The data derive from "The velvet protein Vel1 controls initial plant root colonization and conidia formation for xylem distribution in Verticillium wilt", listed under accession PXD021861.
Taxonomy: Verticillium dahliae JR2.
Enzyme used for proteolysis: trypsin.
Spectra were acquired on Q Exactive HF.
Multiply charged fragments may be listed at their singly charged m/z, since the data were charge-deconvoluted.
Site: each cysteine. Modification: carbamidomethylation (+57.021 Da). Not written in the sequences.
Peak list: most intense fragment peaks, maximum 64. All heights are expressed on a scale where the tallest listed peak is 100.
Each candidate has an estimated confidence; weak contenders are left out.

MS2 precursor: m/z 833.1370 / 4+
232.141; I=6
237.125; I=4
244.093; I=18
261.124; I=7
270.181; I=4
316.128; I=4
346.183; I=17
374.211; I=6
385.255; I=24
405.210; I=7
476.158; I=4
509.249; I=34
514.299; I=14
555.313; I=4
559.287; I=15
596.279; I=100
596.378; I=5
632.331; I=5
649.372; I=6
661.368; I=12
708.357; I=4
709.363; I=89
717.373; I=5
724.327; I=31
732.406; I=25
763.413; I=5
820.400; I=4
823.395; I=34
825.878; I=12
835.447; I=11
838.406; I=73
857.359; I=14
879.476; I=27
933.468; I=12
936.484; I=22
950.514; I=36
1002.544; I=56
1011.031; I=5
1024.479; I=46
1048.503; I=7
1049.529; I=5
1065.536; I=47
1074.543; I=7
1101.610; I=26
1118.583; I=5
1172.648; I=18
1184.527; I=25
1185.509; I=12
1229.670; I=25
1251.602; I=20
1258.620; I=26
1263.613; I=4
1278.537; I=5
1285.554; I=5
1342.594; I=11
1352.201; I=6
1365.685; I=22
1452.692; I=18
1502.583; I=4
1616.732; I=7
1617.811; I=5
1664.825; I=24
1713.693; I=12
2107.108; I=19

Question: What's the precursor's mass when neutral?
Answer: Taking the proton mass 1.00728 off the m/z and then multiplying by 4 gives 3328.519 Da.

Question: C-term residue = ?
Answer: Residue: arginine (R).

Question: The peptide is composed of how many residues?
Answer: Length: 30 residues.

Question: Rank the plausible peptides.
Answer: KFPYIGGAPAVAGWNSPNCGTCWELSYNGR [0.99]

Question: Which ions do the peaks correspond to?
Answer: 232.141 = y2 | 261.124 = internal-PY | 316.128 = internal-WE | 346.183 = y3 | 374.211 = internal-PYI | 476.158 = internal-CWE | 509.249 = y4 | 559.287 = internal-PYIGGA | 596.279 = y5 | 649.372 = b5 | 709.363 = y6 | 763.413 = b7 | 820.400 = y7-H2O | 838.406 = y7 | 857.359 = y14 2+ | 1002.544 = b10 | 1024.479 = y8 | 1101.610 = b11 | 1172.648 = b12 | 1184.527 = y9 | 1229.670 = b13 | 1285.554 = y10 | 1342.594 = y11

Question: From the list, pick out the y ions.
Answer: y2, y3, y4, y5, y6, y7, y8, y9, y10, y11 and y14.

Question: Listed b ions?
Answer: b5, b7, b10, b11, b12 and b13.

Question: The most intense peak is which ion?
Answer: The peak at m/z 596.279 belongs to y5, i.e. the last 5 residues (SYNGR), charge 1+.

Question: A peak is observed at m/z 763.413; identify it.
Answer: That's b7 at m/z 763.413, in other words the first 7 residues (KFPYIGG), charge 1+.